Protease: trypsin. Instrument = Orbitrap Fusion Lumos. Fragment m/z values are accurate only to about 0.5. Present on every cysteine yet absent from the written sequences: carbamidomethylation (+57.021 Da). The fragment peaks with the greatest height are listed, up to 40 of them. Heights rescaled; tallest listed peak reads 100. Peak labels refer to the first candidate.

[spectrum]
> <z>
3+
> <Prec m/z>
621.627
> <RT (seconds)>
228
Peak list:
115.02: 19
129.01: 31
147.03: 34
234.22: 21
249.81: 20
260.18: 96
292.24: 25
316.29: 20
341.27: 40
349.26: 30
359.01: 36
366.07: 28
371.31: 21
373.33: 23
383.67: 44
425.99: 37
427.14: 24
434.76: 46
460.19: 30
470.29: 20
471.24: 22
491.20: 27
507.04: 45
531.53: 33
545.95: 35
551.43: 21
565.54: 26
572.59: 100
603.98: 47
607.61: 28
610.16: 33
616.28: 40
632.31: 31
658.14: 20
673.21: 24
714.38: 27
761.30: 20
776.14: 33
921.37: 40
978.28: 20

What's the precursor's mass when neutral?
1861.859 Da [(m/z − 1.00728) × 3].

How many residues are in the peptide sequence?
17 amino acid residues.

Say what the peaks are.
147.03	y1
260.18	y2
632.31	y5
921.37	y8
978.28	y9
359.01	b3
714.38	b6
470.29	b4-NH3
129.01	a1 or y1-H2O

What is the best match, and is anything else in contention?
RSDKLNNGGSDSPCDLK
Reliability: very high

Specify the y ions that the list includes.
y1, y2, y5, y8 and y9.

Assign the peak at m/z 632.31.
The ion observed at m/z 632.31 is y5. It represents the last 5 residues (PCDLK), charge 1+.